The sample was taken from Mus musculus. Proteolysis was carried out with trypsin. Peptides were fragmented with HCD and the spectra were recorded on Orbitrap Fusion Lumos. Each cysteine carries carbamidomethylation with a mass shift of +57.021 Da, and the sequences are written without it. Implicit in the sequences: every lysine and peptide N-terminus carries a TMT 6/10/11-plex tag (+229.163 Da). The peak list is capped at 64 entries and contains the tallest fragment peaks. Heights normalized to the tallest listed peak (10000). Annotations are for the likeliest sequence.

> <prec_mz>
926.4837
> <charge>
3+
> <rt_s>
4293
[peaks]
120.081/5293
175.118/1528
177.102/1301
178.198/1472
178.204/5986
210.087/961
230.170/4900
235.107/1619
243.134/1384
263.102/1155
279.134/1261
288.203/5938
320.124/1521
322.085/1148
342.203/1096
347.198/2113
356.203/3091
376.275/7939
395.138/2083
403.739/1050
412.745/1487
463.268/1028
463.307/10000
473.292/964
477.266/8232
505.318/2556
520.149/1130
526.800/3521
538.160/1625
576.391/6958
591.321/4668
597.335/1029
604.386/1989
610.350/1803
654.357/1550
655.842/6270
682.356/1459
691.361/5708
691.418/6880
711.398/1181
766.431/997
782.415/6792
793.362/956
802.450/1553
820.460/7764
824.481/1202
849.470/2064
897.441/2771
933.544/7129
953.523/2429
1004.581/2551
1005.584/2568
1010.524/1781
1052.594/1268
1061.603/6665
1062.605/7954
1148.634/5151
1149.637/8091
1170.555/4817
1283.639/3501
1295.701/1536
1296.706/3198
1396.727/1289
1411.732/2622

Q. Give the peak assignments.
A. {"175.118": "y1 +R", "288.203": "y2 +L", "597.335": "y5 +PPD", "654.357": "y6 +G", "782.415": "y8 +GA", "897.441": "y9 +D", "1010.524": "y10 +L", "1170.555": "y11 +C", "1283.639": "y12 +L", "1396.727": "y13 +L", "473.292": "b3 +SVG", "610.350": "b4 +H", "711.398": "b5 +T", "356.203": "b5(2+)", "824.481": "b6 +L", "412.745": "b6(2+)", "953.523": "b7 +E", "477.266": "b7(2+)", "1052.594": "b8 +V", "526.800": "b8(2+)", "591.321": "b9(2+) +E", "655.842": "b10(2+) +E", "691.361": "b11(2+) +A", "347.198": "b5-H2O(2+)", "403.739": "b6-H2O(2+)", "682.356": "b11-H2O(2+)", "342.203": "int(LEV)", "230.170": "whole tag"}

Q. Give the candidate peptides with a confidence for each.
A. SVGHTLEVEEALLCLDGAGPPDLR
Reliability: 99%